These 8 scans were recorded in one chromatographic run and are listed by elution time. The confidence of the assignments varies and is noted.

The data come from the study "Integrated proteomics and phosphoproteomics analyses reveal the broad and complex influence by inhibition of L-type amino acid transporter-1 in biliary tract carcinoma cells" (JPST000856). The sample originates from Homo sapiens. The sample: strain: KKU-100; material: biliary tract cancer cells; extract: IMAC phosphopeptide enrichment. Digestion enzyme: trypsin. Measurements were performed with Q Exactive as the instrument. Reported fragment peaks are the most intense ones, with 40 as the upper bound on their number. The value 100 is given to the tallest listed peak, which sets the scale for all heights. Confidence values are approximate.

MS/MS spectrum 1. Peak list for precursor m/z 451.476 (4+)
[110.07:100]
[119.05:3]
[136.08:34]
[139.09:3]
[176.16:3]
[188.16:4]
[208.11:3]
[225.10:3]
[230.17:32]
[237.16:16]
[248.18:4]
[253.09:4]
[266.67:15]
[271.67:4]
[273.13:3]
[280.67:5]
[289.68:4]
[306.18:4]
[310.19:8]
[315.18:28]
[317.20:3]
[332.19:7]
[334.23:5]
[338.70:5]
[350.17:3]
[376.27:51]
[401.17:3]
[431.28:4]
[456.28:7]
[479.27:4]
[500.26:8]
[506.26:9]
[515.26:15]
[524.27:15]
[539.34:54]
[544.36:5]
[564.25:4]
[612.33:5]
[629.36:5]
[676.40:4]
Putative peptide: [+229.1629]-SRSS[+79.9663]PSTDHYK[+229.1629]
Probability correct: 85%
Next best: [+229.1629]-SRS[+79.9663]SPSTDHYK[+229.1629] (prob. 15%)
Modifications: a TMT 6/10/11-plex tag on the N-terminus, phosphorylation on S4 and a TMT 6/10/11-plex tag on K11; Theoretical neutral mass: 1801.8766 Da; Share of listed intensity explained: 76%; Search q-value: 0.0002; Order not fixed by the main ion series: S4-D8
Peak identities (top candidate):
[110.07:100] imm(H)
[119.05:3] unknown
[136.08:34] imm(Y)
[139.09:3] unknown
[176.16:3] unknown
[188.16:4] unknown
[208.11:3] unknown
[225.10:3] int DH-CO
[230.17:32] intact tag
[237.16:16] b2++
[248.18:4] unknown
[253.09:4] int DH
[266.67:15] unknown
[271.67:4] b3-H2O++
[273.13:3] unknown
[280.67:5] b3++
[289.68:4] unknown
[306.18:4] unknown
[310.19:8] unknown
[315.18:28] b4-H3PO4++
[317.20:3] b1
[332.19:7] unknown
[334.23:5] unknown
[338.70:5] y3++
[350.17:3] unknown
[376.27:51] y1
[401.17:3] int PSTD
[431.28:4] unknown
[456.28:7] b2-NH3
[479.27:4] unknown
[500.26:8] unknown
[506.26:9] unknown
[515.26:15] b8-H3PO4++
[524.27:15] unknown
[539.34:54] y2
[544.36:5] unknown
[564.25:4] b8++
[612.33:5] unknown
[629.36:5] b4-H3PO4
[676.40:4] y3

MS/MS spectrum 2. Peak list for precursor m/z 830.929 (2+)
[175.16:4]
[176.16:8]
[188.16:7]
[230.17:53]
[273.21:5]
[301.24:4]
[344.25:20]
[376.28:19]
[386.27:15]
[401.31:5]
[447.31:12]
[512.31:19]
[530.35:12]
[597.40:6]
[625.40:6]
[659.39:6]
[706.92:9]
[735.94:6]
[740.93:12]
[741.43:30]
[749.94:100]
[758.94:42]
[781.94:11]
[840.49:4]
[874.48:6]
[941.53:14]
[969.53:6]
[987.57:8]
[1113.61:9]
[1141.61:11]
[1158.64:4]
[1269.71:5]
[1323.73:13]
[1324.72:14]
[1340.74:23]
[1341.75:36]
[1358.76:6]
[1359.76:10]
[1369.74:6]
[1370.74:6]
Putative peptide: [+229.1629]-RGS[+79.9663]LSQEM[+15.9949]AK[+229.1629]
Probability correct: 80%
Next best: [+229.1629]-RGSLS[+79.9663]QEM[+15.9949]AK[+229.1629] (prob. 20%)
Peak identities (top candidate):
[175.16:4] unknown
[176.16:8] unknown
[188.16:7] unknown
[230.17:53] intact tag
[273.21:5] unknown
[301.24:4] unknown
[344.25:20] unknown
[376.28:19] y1
[386.27:15] b1
[401.31:5] unknown
[447.31:12] y2
[512.31:19] b3-H3PO4
[530.35:12] y3-CH4SO
[597.40:6] unknown
[625.40:6] b4-H3PO4
[659.39:6] y4-CH4SO
[706.92:9] unknown
[735.94:6] unknown
[740.93:12] unknown
[741.43:30] unknown
[749.94:100] unknown
[758.94:42] unknown
[781.94:11] parent-H3PO4++
[840.49:4] b6-H3PO4
[874.48:6] y6-CH4SO
[941.53:14] unknown
[969.53:6] b7-H3PO4
[987.57:8] y7-CH4SO
[1113.61:9] unknown
[1141.61:11] unknown
[1158.64:4] unknown
[1269.71:5] unknown
[1323.73:13] unknown
[1324.72:14] unknown
[1340.74:23] unknown
[1341.75:36] unknown
[1358.76:6] unknown
[1359.76:10] unknown
[1369.74:6] unknown
[1370.74:6] unknown

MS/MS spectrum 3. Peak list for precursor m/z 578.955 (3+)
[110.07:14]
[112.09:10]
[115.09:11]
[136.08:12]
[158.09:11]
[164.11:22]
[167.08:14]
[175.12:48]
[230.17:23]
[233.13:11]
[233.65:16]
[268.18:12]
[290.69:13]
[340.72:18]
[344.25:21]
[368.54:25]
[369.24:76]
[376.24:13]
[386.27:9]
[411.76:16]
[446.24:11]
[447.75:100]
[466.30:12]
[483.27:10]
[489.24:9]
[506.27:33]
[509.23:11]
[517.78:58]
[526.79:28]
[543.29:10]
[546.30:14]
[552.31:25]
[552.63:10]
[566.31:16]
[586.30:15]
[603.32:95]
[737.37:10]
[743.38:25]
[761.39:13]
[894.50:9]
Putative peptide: [+229.1629]-RPPQADAS[+79.9663]PPYAR
Probability correct: 99%
Next best: none close
Modifications: a TMT 6/10/11-plex tag on the N-terminus and phosphorylation on S8; Theoretical neutral mass: 1733.8453 Da; Share of listed intensity explained: 61%; Order not fixed by the main ion series: Q4-D6, P10-A12
Peak identities:
[110.07:14] unknown
[112.09:10] imm(R-NH3)
[115.09:11] unknown
[136.08:12] imm(Y)
[158.09:11] y1-NH3
[164.11:22] unknown
[167.08:14] unknown
[175.12:48] y1
[230.17:23] intact tag
[233.13:11] unknown
[233.65:16] b2-NH3++
[268.18:12] unknown
[290.69:13] b3++
[340.72:18] unknown
[344.25:21] unknown
[368.54:25] unknown
[369.24:76] unknown
[376.24:13] unknown
[386.27:9] b1
[411.76:16] unknown
[446.24:11] unknown
[447.75:100] b6++
[466.30:12] b2-NH3
[483.27:10] b7++
[489.24:9] y4-NH3
[506.27:33] y4
[509.23:11] int PPQAD
[517.78:58] b8-H3PO4++
[526.79:28] unknown
[543.29:10] unknown
[546.30:14] parent-H3PO4+++
[552.31:25] unknown
[552.63:10] unknown
[566.31:16] b9-H3PO4++
[586.30:15] y5-NH3
[603.32:95] y5
[737.37:10] unknown
[743.38:25] y7-H3PO4
[761.39:13] unknown
[894.50:9] b6

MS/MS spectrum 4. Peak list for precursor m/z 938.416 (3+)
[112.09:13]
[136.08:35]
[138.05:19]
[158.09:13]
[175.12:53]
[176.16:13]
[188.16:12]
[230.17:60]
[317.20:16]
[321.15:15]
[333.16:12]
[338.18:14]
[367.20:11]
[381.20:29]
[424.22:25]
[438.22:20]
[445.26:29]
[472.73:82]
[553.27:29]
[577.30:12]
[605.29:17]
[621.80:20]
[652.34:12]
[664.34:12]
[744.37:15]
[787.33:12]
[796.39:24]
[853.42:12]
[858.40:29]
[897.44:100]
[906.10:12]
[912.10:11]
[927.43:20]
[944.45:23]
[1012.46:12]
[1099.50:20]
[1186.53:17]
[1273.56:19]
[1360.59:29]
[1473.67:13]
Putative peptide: [+229.1629]-SQC[+57.0215]RNS[+79.9663]PSNLSSSSDTGSVGGTYR
Probability correct: 99%
Next best: none close
Modifications: a TMT 6/10/11-plex tag on the N-terminus, carbamidomethylation on C3 and phosphorylation on S6; Theoretical neutral mass: 2812.2286 Da; Share of listed intensity explained: 82%; Order not fixed by the main ion series: S6-N9, G17-S18, G20-T22
Peak identities:
[112.09:13] imm(R-NH3)
[136.08:35] imm(Y)
[138.05:19] unknown
[158.09:13] y1-NH3
[175.12:53] y1
[176.16:13] unknown
[188.16:12] unknown
[230.17:60] intact tag
[317.20:16] b1
[321.15:15] y2-NH3
[333.16:12] unknown
[338.18:14] y2
[367.20:11] unknown
[381.20:29] b4++
[424.22:25] unknown
[438.22:20] b5++
[445.26:29] b2
[472.73:82] b6-H3PO4++
[553.27:29] y5
[577.30:12] a3
[605.29:17] b3
[621.80:20] b9-H3PO4++
[652.34:12] y6
[664.34:12] unknown
[744.37:15] b4-NH3
[787.33:12] unknown
[796.39:24] y8
[853.42:12] unknown
[858.40:29] b5-NH3
[897.44:100] y9
[906.10:12] unknown
[912.10:11] unknown
[927.43:20] unknown
[944.45:23] b6-H3PO4
[1012.46:12] y10
[1099.50:20] y11
[1186.53:17] y12
[1273.56:19] y13
[1360.59:29] y14
[1473.67:13] y15

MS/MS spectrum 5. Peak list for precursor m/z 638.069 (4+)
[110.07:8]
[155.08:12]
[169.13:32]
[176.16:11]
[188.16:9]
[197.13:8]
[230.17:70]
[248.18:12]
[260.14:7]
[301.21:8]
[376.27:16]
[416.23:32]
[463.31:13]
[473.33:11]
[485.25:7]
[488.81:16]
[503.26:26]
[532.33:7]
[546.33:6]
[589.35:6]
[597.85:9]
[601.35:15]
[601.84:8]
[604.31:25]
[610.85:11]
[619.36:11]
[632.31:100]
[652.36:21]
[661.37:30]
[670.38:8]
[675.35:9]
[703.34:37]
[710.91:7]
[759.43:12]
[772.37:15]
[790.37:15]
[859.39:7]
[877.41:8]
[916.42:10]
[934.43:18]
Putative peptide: [+229.1629]-ADSEASSGPVTEDK[+229.1629]SS[+79.9663]SK[+229.1629]
Probability correct: 75%
Next best: [+229.1629]-ADSEASSGPVTEDK[+229.1629]S[+79.9663]SSK[+229.1629] (prob. 20%)
Peak identities (top candidate):
[110.07:8] unknown
[155.08:12] int GP
[169.13:32] int PV-CO
[176.16:11] unknown
[188.16:9] unknown
[197.13:8] int PV
[230.17:70] intact tag
[248.18:12] unknown
[260.14:7] unknown
[301.21:8] b1
[376.27:16] y1
[416.23:32] b2
[463.31:13] y2
[473.33:11] unknown
[485.25:7] b3-H2O
[488.81:16] y5-H3PO4++
[503.26:26] b3
[532.33:7] y3-H3PO4
[546.33:6] y6-H3PO4++
[589.35:6] unknown
[597.85:9] unknown
[601.35:15] unknown
[601.84:8] unknown
[604.31:25] a4
[610.85:11] y7-H3PO4++
[619.36:11] y4-H3PO4
[632.31:100] b4
[652.36:21] unknown
[661.37:30] y8-H3PO4++
[670.38:8] unknown
[675.35:9] a5
[703.34:37] b5
[710.91:7] y9-H3PO4++
[759.43:12] y10-H3PO4++
[772.37:15] b6-H2O
[790.37:15] b6
[859.39:7] b7-H2O
[877.41:8] b7
[916.42:10] b8-H2O
[934.43:18] b8

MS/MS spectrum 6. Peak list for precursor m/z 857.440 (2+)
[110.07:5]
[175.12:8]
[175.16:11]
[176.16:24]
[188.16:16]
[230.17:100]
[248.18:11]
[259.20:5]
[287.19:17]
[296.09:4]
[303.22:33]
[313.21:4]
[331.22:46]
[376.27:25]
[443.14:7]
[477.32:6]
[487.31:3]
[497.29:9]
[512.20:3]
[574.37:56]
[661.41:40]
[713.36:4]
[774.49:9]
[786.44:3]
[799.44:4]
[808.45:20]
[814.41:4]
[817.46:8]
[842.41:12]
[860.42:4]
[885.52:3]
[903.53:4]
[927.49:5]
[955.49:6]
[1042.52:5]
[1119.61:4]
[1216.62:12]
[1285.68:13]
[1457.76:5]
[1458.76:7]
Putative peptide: [+229.1629]-TPS[+79.9663]SEEISPTK[+229.1629]
Probability correct: 98%
Next best: none close
Modifications: a TMT 6/10/11-plex tag on the N-terminus, phosphorylation on S3 and a TMT 6/10/11-plex tag on K11; Theoretical neutral mass: 1712.8639 Da; Share of listed intensity explained: 70%; Order not fixed by the main ion series: P2-S3, S4-E5
Peak identities:
[110.07:5] unknown
[175.12:8] unknown
[175.16:11] unknown
[176.16:24] unknown
[188.16:16] unknown
[230.17:100] intact tag
[248.18:11] unknown
[259.20:5] unknown
[287.19:17] unknown
[296.09:4] unknown
[303.22:33] a1
[313.21:4] unknown
[331.22:46] b1
[376.27:25] y1
[443.14:7] unknown
[477.32:6] y2
[487.31:3] unknown
[497.29:9] b3-H3PO4
[512.20:3] unknown
[574.37:56] y3
[661.41:40] y4
[713.36:4] b5-H3PO4
[774.49:9] y5
[786.44:3] unknown
[799.44:4] unknown
[808.45:20] parent-H3PO4++
[814.41:4] unknown
[817.46:8] unknown
[842.41:12] b6-H3PO4
[860.42:4] unknown
[885.52:3] y6-H2O
[903.53:4] y6
[927.49:5] unknown
[955.49:6] b7-H3PO4
[1042.52:5] b8-H3PO4
[1119.61:4] y8
[1216.62:12] unknown
[1285.68:13] y10-H3PO4
[1457.76:5] unknown
[1458.76:7] unknown

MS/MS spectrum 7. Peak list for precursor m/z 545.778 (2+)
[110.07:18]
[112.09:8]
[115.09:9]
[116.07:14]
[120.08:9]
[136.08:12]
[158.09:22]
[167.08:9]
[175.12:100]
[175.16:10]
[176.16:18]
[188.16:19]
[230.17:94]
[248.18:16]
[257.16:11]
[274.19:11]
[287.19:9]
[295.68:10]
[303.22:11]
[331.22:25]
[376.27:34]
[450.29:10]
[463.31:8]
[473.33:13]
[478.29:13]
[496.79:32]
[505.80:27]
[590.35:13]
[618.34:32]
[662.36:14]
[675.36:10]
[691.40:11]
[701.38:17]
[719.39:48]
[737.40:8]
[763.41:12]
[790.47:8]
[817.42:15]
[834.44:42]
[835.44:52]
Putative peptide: [+229.1629]-TFSAT[+79.9663]VR
Probability correct: 65%
Next best: [+229.1629]-TFS[+79.9663]ATVR (prob. 35%)
Peak identities (top candidate):
[110.07:18] unknown
[112.09:8] imm(R-NH3)
[115.09:9] unknown
[116.07:14] unknown
[120.08:9] imm(F)
[136.08:12] unknown
[158.09:22] y1-NH3
[167.08:9] unknown
[175.12:100] y1
[175.16:10] unknown
[176.16:18] unknown
[188.16:19] unknown
[230.17:94] intact tag
[248.18:16] unknown
[257.16:11] y2-NH3
[274.19:11] y2
[287.19:9] unknown
[295.68:10] unknown
[303.22:11] a1
[331.22:25] b1
[376.27:34] unknown
[450.29:10] a2
[463.31:8] unknown
[473.33:13] unknown
[478.29:13] b2
[496.79:32] parent-H3PO4++
[505.80:27] unknown
[590.35:13] unknown
[618.34:32] b4-H2O
[662.36:14] y6-H3PO4
[675.36:10] unknown
[691.40:11] unknown
[701.38:17] unknown
[719.39:48] b5-H3PO4
[737.40:8] unknown
[763.41:12] unknown
[790.47:8] unknown
[817.42:15] unknown
[834.44:42] unknown
[835.44:52] unknown

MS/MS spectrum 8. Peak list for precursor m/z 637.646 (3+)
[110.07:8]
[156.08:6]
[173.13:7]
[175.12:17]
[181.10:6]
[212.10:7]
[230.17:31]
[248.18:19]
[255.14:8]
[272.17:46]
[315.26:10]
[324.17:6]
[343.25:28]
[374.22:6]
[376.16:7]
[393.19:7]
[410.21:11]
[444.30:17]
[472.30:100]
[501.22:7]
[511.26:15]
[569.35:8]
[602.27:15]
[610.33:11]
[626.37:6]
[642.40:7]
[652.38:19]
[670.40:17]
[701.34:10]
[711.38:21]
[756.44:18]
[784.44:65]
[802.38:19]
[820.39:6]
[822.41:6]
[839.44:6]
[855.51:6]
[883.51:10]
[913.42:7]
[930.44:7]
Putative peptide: [+229.1629]-LEPTNVQTVTC[+57.0215]S[+79.9663]PR
Probability correct: 98%
Next best: none close
Modifications: a TMT 6/10/11-plex tag on the N-terminus, carbamidomethylation on C11 and phosphorylation on S12; Theoretical neutral mass: 1909.9172 Da; Share of listed intensity explained: 73%; Order not fixed by the main ion series: Q7-S12
Peak identities:
[110.07:8] unknown
[156.08:6] unknown
[173.13:7] unknown
[175.12:17] y1
[181.10:6] unknown
[212.10:7] unknown
[230.17:31] intact tag
[248.18:19] unknown
[255.14:8] y2-NH3
[272.17:46] y2
[315.26:10] a1
[324.17:6] unknown
[343.25:28] b1
[374.22:6] unknown
[376.16:7] unknown
[393.19:7] unknown
[410.21:11] unknown
[444.30:17] a2
[472.30:100] b2
[501.22:7] y4-H3PO4
[511.26:15] unknown
[569.35:8] b3
[602.27:15] y5-H3PO4
[610.33:11] unknown
[626.37:6] unknown
[642.40:7] a4
[652.38:19] b4-H2O
[670.40:17] b4
[701.34:10] y6-H3PO4
[711.38:21] unknown
[756.44:18] a5
[784.44:65] b5
[802.38:19] y7-H3PO4
[820.39:6] unknown
[822.41:6] unknown
[839.44:6] unknown
[855.51:6] a6
[883.51:10] b6
[913.42:7] unknown
[930.44:7] y8-H3PO4